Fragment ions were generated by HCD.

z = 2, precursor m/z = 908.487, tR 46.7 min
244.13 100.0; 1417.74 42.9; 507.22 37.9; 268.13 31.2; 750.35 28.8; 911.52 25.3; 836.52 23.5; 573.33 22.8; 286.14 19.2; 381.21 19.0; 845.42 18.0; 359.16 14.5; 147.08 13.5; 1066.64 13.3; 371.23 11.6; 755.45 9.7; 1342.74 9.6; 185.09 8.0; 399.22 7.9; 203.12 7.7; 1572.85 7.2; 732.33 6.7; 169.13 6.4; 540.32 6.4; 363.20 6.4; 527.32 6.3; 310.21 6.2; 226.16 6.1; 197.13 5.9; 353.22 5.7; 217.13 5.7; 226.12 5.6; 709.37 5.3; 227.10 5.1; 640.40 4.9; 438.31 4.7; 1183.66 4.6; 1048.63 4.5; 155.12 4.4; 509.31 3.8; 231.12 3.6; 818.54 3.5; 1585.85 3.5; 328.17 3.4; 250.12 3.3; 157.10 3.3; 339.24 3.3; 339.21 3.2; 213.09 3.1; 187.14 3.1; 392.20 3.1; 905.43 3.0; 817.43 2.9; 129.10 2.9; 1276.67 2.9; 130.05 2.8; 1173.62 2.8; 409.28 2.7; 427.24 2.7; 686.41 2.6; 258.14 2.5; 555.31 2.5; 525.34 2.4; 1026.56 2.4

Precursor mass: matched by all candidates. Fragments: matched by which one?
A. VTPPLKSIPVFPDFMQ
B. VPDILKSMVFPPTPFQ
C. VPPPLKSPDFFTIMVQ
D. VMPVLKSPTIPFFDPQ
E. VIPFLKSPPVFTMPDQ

Candidate D. b and y ions matched to peaks: 2 for A, 2 for B, 2 for C, 13 for D and 3 for E.

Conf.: 0.99
Assignments:
147.08 y1 +Q
244.13 y2 +P
359.16 y3 +D
750.35 y6 +PFF
1276.67 y11
1585.85 y14 +PVL
231.12 b2 +VM
328.17 b3 +P
427.24 b4 +V
540.32 b5 +L
755.45 b7 +KS
1066.64 b10 +PTI
1572.85 b14
130.05 y1-NH3
226.12 y2-H2O
227.10 y2-NH3
732.33 y6-H2O
845.42 y7-H2O
1048.63 b10-H2O
203.12 a2
268.13 internal SPT-H2O
286.14 internal SPT
310.21 internal PVL
392.20 internal PFF
399.22 internal SPTI
438.31 internal PVLK
507.22 internal PFFD
525.34 internal PVLKS